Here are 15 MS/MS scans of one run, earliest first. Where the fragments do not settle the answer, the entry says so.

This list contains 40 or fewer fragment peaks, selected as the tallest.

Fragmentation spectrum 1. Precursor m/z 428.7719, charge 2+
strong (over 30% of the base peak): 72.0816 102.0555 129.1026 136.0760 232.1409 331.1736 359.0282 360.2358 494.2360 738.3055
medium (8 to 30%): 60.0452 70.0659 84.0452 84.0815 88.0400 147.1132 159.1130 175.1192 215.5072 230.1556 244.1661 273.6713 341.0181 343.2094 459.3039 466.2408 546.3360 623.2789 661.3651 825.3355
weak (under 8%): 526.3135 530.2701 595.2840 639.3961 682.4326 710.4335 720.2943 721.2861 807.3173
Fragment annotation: y1 +R (175.1192) | y2 +G (232.1409) | y3 +K (360.2358) | b7 (682.4326) | y3-NH3 (343.2094) | y7-H2O (710.4335) | immonium P (70.0659) | immonium V (72.0816) | immonium K-NH3 (84.0815)
Possible identities:
1. KPAVTKGR, probability 50%
2. RPKSGIAK, probability 10%

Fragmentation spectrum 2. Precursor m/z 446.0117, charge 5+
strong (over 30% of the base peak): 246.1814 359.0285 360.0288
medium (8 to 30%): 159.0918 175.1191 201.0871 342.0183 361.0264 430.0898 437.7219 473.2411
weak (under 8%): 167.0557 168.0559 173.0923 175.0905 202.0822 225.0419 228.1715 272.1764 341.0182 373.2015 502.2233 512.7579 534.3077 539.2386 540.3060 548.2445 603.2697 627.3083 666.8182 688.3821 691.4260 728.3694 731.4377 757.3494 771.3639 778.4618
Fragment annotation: y1 +R (175.1191) | y6++ (373.2015) | y7++ +E (437.7219) | y8++ +A (473.2411) | y12++ (666.8182) | b4 (502.2233) | b5 +T (603.2697) | b7 +PG (757.3494) | b11++ (548.2445) | y6-NH3 (728.3694) | b11-H2O++ (539.2386) | internal GSG (202.0822) | immonium W (159.0918)
Possible identities:
1. TERDTPGHGSGWAETPRTDR, probability 90%
Modified residues: none | Precursor error: +0.5 ppm | Explained intensity: 21% | Backbone bonds with an ion: 9 of 19 | Residues whose order the peaks leave open: T1-D4, P6-G7, G9-G11, T15-D19

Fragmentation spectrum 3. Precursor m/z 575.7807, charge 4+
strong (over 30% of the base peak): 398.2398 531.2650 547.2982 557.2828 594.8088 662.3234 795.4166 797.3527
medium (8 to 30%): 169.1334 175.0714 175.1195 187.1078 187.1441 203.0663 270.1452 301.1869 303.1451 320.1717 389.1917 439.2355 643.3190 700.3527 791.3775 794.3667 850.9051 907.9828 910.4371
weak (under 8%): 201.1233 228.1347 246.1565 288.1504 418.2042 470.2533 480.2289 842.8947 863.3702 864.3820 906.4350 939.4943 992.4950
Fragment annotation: y3 +PGK (301.1869) | y4 +P (398.2398) | y8++ (439.2355) | y9 +D (992.4950) | y11++ +PV (594.8088) | y18+++ (643.3190) | y19+++ +G (662.3234) | b2 +SD (203.0663) | y2-NH3 (187.1078) | a2 (175.0714) | internal DRHA (480.2289)
Possible identities:
1. SDIGPARDANDPVDDRHAPPGK, probability 90%
Modified residues: none | Precursor error: -0.2 ppm | Explained intensity: 31% | Backbone bonds with an ion: 8 of 21 | Residues whose order the peaks leave open: S1-D2, P5-D11, P12-V13, D15-A18, P20-K22

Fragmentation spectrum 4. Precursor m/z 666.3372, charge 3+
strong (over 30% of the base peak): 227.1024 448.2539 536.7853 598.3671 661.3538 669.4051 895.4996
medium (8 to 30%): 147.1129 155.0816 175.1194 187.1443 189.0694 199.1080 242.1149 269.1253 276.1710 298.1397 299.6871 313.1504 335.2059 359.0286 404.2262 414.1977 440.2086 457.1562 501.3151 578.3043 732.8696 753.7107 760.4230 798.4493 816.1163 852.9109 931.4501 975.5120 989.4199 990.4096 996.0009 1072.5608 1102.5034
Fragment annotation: y1 +R (175.1194) | y4 +PKT (501.3151) | y5 +P (598.3671) | y5++ (299.6871) | y6 +A (669.4051) | y6++ (335.2059) | y7 +E (798.4493) | y8 +P (895.4996) | y8++ (448.2539) | y13++ (732.8696) | b2 +FK (276.1710) | b3 +Q (404.2262) | b8 (989.4199) | b9 +L (1102.5034) | b15-NH3++ (852.9109) | internal EP-CO (199.1080) | internal EP (227.1024) | internal PEA (298.1397) | internal PEDD (457.1562)
Possible identities:
1. FKQEPEDDLPEAPPKTR, probability 99%
Modified residues: none | Precursor error: -0.2 ppm | Explained intensity: 63% | Backbone bonds with an ion: 10 of 16 | Residues whose order the peaks leave open: F1-K2, P5-D8, P14-T16

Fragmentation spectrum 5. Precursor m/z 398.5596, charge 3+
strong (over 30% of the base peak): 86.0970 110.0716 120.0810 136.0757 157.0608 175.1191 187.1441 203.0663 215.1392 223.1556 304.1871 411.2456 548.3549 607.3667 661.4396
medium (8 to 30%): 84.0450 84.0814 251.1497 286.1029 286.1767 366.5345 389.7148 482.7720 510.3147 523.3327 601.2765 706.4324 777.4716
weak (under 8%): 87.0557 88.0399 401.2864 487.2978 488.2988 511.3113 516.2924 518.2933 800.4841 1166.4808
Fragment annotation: y1 +R (175.1191) | y3 +HV (411.2456) | y4 +V (510.3147) | y5 +P (607.3667) | y5++ (304.1871) | y6 +V (706.4324) | y7 +A (777.4716) | b2 +SD (203.0663) | y9-H2O++ (487.2978) | b3-H2O (286.1029) | internal TL-CO (187.1441) | internal TL (215.1392) | internal TLA (286.1767) | immonium L/I (86.0970) | immonium D (88.0399) | immonium H (110.0716)
Possible identities:
1. SDTLAVPVHVR, probability 99%
Modified residues: none | Precursor error: +0.5 ppm | Explained intensity: 58% | Backbone bonds with an ion: 7 of 10 | Residues whose order the peaks leave open: S1-D2, T3-L4, H9-V10

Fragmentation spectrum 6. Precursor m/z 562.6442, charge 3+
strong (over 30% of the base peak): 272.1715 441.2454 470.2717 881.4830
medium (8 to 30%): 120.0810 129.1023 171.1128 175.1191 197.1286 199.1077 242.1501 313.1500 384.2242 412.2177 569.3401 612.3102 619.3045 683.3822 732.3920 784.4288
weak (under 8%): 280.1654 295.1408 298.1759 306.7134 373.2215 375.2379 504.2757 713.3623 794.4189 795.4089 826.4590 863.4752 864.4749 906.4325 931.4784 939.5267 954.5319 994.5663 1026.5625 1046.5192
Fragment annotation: y1 +R (175.1191) | y3 +LS (375.2379) | y4 +E (504.2757) | y5 +D (619.3045) | y6 +L (732.3920) | y8 +AQ (931.4784) | y9 +D (1046.5192) | b8 (954.5319)
Possible identities:
1. RKEILDAQLDELSR, probability 90%
Modified residues: none | Precursor error: -0.0 ppm | Explained intensity: 9% | Backbone bonds with an ion: 7 of 13 | Residues whose order the peaks leave open: R1-L5, A7-Q8, L12-S13
Probable co-eluting peptide: GALPTNVPTPR/2 at m/z 561.82, with b3 (242.1501) | y2 (272.1715) | y3 (373.2215) | y4 (470.2717) | y5 (569.3401) | y6 (683.3822) | y7 (784.4288) | y8 (881.4830) | y9 (994.5663)

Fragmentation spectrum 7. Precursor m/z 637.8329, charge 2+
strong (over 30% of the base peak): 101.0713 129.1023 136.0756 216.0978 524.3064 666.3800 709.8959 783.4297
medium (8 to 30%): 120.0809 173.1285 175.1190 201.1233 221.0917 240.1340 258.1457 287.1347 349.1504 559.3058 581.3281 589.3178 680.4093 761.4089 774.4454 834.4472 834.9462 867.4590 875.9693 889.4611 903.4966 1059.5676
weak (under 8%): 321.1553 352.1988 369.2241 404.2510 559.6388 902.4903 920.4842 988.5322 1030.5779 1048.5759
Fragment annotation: y4 (404.2510) | y7 +DLE (761.4089) | y8 +Q (889.4611) | y9 +V (988.5322) | y10 +A (1059.5676) | b2 +SQ (216.0978) | b3 +A (287.1347) | y1-H2O (129.1023) | immonium Q (101.0713)
Possible identities:
1. SQAVQDLESLGK, probability 90%
Modified residues: none | Precursor error: -0.1 ppm | Explained intensity: 21% | Backbone bonds with an ion: 5 of 11 | Residues whose order the peaks leave open: S1-Q2, D6-E8, S9-K12

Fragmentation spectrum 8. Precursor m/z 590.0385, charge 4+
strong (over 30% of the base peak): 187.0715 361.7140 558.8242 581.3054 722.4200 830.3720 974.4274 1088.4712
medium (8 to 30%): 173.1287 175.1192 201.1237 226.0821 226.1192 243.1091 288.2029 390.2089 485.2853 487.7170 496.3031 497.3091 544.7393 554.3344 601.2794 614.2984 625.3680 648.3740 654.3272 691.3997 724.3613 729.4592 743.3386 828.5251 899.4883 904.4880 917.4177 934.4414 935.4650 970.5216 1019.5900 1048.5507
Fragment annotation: y1 +R (175.1192) | y3 +QS (390.2089) | y5 +SH (614.2984) | y6 +E (743.3386) | y7 +S (830.3720) | y8 +S (917.4177) | y9 +G (974.4274) | y9++ (487.7170) | y10 +N (1088.4712) | y10++ (544.7393) | y11++ +L (601.2794) | y21+++ (724.3613) | b2 +DA (187.0715)
Possible identities:
1. DAAGDGIKVESLLNGSSESHQSR, probability 90%
Modified residues: none | Precursor error: -0.3 ppm | Explained intensity: 36% | Backbone bonds with an ion: 10 of 22 | Residues whose order the peaks leave open: D1-A2, A3-L12, S19-H20, Q21-S22
Probable co-eluting peptide: MEKPPAPPSLPAGPPGVK/3 at m/z 590.66, with y5 (497.3091) | y7 (625.3680) | b6 (654.3272) | y8 (722.4200) | b9 (935.4650) | y11 (1019.5900) | b10 (1048.5507)

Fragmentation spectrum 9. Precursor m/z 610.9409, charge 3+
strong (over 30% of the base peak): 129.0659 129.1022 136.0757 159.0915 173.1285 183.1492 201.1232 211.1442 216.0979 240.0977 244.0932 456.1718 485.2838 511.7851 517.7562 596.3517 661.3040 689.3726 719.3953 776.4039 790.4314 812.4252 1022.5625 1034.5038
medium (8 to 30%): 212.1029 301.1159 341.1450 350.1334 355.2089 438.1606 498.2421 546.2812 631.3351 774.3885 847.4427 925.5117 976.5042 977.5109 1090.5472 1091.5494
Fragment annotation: y4 (498.2421) | y5 +Y (661.3040) | y6 +L (774.3885) | y8 +PY (1034.5038) | y8++ (517.7562) | b2 +NE (244.0932) | b3 +G (301.1159) | a2 (216.0979) | internal YAD (350.1334) | immonium Y (136.0757)
Possible identities:
1. NEGFYADPYLYHEGR, probability 90%
Modified residues: none | Precursor error: -0.0 ppm | Explained intensity: 27% | Backbone bonds with an ion: 6 of 14 | Residues whose order the peaks leave open: N1-E2, F4-D7, P8-Y9, H12-R15
Probable co-eluting peptide: SLPLSEGGPPLR/2 at m/z 611.84, with b2 (201.1232) | y6 (596.3517) | y8 (812.4252) | y9 (925.5117) | y10 (1022.5625)

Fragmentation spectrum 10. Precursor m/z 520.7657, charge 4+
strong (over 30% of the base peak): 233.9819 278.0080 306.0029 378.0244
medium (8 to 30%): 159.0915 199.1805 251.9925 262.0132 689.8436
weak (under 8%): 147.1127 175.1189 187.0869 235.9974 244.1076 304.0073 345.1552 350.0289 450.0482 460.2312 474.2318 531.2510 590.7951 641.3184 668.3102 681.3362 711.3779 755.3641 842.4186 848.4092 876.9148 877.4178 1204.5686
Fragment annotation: y1 +R (175.1189) | y4 +PSD (474.2318) | y5 +G (531.2510) | y6 +H (668.3102) | y11++ (590.7951) | y12++ +T (641.3184) | y13++ +P (689.8436) | y13+++ (460.2312) | y14++ +M (755.3641) | y15++ +W (848.4092) | y16++ +G (876.9148) | y13-NH3++ (681.3362) | a2 (199.1805) | internal TGW (345.1552) | immonium W (159.0915) | y16++ iso1 (877.4178)
Possible identities:
1. LLTGWMPTAIRGDHGPSDR, probability 99%
Modified residues: none | Precursor error: +0.8 ppm | Explained intensity: 22% | Backbone bonds with an ion: 10 of 18 | Residues whose order the peaks leave open: L1-T3, A9-D13, P16-D18

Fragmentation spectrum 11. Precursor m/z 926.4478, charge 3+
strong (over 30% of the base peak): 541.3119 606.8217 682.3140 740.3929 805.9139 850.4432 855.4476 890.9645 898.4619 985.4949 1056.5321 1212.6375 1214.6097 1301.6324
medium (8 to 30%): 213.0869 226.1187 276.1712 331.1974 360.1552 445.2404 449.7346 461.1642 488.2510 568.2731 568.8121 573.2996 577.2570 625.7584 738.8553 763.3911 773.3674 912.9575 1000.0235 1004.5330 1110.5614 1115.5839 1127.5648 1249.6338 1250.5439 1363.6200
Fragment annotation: y3 +PSK (331.1974) | y4 +N (445.2404) | y5 +Q (573.2996) | y8 +PLD (898.4619) | y8++ (449.7346) | y9 +S (985.4949) | y10 +A (1056.5321) | y11 +A (1127.5648) | y12 +S (1214.6097) | y13 +S (1301.6324) | b6 (763.3911) | b12 (1363.6200) | b12++ (682.3140) | b13++ +L (738.8553) | b14-H2O++ (773.3674) | internal PQ (226.1187) | internal PLDQN (568.2731)
Possible identities:
1. LPQWTHPNSMGNLSSAASPLDQNPSK, probability 90%
Modified residues: none | Precursor error: -0.8 ppm | Explained intensity: 48% | Backbone bonds with an ion: 11 of 25 | Residues whose order the peaks leave open: L1-H6, P7-N12, P19-D21, P24-K26

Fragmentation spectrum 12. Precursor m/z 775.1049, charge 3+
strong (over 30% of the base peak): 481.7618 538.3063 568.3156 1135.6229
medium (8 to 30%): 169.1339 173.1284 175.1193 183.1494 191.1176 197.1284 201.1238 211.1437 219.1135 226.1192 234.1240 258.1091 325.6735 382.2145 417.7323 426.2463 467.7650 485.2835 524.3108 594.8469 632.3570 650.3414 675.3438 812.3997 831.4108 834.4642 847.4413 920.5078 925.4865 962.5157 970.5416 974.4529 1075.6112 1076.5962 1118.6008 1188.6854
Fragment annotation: y7 (675.3438) | y8 +H (812.3997) | y9 +L (925.4865) | y11 +PL (1135.6229) | y11++ (568.3156) | b5 (650.3414) | b5++ (325.6735) | b6++ +L (382.2145) | b7 +A (834.4642) | b7++ (417.7323) | b8 +Q (962.5157) | b8++ (481.7618) | b9 +L (1075.6112) | b9++ (538.3063) | b10 +L (1188.6854) | b10++ (594.8469) | y11-NH3 (1118.6008) | internal LP-CO (183.1494) | internal LP (211.1437) | internal PLLHGN (632.3570)
Possible identities:
1. RDQHILAQLLPLLHGNVNGSK, probability 90%
Modified residues: none | Precursor error: +0.4 ppm | Explained intensity: 66% | Backbone bonds with an ion: 9 of 20 | Residues whose order the peaks leave open: R1-I5, P11-L12, G15-K21

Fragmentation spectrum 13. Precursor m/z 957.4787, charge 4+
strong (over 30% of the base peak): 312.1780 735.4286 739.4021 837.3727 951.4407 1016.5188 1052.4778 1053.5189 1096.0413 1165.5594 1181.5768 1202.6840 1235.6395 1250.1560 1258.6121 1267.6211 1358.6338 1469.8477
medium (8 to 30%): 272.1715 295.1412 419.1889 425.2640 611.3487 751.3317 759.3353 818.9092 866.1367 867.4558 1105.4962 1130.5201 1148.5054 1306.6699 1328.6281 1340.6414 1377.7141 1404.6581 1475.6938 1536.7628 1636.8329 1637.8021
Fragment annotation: y2 +HR (312.1780) | y3 +L (425.2640) | y4 +W (611.3487) | y5 +Q (739.4021) | y6 +Q (867.4558) | y8 +DA (1053.5189) | y9 +Q (1181.5768) | y14 (1636.8329) | y14++ (818.9092) | b11 (1148.5054) | b13 +PL (1358.6338) | b21++ (1096.0413) | b13-H2O (1340.6414) | b25-NH3++ (1258.6121)
Possible identities:
1. EGNSSPNHPVEPLPLGSDHLLPSASIQDAQQWLHR, probability 90%
Modified residues: none | Precursor error: +0.9 ppm | Explained intensity: 36% | Backbone bonds with an ion: 10 of 34 | Residues whose order the peaks leave open: E1-E11, P12-L13, P14-L21, P22-I26, D28-A29, H34-R35

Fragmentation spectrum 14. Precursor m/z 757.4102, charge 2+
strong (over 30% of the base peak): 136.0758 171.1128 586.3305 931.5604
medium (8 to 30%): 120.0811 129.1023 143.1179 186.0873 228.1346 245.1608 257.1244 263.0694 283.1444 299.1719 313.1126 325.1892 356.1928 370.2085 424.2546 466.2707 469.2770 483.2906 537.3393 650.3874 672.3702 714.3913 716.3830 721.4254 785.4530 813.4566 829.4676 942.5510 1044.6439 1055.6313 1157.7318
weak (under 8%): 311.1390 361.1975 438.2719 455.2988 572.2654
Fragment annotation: y2 +WR (361.1975) | y5 +NQL (716.3830) | y6 +I (829.4676) | y7 +L (942.5510) | y8 +L (1055.6313) | b5 (572.2654) | b3-H2O (313.1126)
Possible identities:
1. DNTQLLINQLWR, probability 90%
Modified residues: none | Precursor error: +0.6 ppm | Explained intensity: 15% | Backbone bonds with an ion: 5 of 11 | Residues whose order the peaks leave open: D1-Q4, N8-L10, W11-R12
Probable co-eluting peptide: VAGQLLPLAYNLLK/2 at m/z 756.96, with b2 (171.1128) | b3 (228.1346) | b4 (356.1928) | b5 (469.2770) | y5 (650.3874) | y6 (721.4254) | y8 (931.5604) | y9 (1044.6439) | y10 (1157.7318)

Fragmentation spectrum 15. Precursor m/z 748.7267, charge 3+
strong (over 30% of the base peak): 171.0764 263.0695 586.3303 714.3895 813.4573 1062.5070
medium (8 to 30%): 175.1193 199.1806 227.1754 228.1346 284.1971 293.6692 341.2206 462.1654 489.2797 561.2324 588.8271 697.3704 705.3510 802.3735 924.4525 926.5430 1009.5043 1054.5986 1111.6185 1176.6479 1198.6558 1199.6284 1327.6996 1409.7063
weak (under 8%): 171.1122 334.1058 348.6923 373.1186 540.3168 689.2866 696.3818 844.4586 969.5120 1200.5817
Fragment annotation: y1 +R (175.1193) | y9 (1062.5070) | y12 +PLH (1409.7063) | y12++ (705.3510) | y16++ (924.4525) | y18++ +GL (1009.5043) | b2 +LL (227.1754) | b3 +G (284.1971) | a2 (199.1806)
Possible identities:
1. LLGLSGFFPLHPMMITNAER, probability 90%
Modified residues: none | Precursor error: -0.5 ppm | Explained intensity: 20% | Backbone bonds with an ion: 6 of 19 | Residues whose order the peaks leave open: S5-F8, P9-H11, P12-E19

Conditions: In terms of species, the sample is from Mus musculus. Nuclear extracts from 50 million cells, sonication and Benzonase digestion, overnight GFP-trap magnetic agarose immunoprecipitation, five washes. Cleaved with trypsin. The instrument was Q Exactive HF-X, and the fragmentation method was HCD.